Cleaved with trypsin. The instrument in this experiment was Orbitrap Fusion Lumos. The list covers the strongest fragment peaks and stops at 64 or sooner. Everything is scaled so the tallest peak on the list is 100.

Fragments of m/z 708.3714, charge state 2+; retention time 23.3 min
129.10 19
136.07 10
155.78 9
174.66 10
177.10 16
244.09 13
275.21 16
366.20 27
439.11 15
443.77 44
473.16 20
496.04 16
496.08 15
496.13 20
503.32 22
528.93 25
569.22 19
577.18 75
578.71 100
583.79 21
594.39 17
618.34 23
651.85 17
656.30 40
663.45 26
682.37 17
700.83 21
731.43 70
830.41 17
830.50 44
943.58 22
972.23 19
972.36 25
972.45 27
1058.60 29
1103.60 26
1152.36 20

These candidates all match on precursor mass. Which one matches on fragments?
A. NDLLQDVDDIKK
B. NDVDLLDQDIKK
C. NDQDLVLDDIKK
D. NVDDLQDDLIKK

The answer is C, NDQDLVLDDIKK. The b and y ion matches total 3 for A, 2 for B, 8 for C and 2 for D.

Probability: 99%
Peak identities: y_1-H2O+ = 129.10; y_2+ = 275.21; b_4+ = 473.16; y_4+ = 503.32; b_5-NH3+ = 569.22; y_5+ = 618.34; y_6+ = 731.43; y_7+ = 830.50; y_8+ = 943.58; y_9+ = 1058.60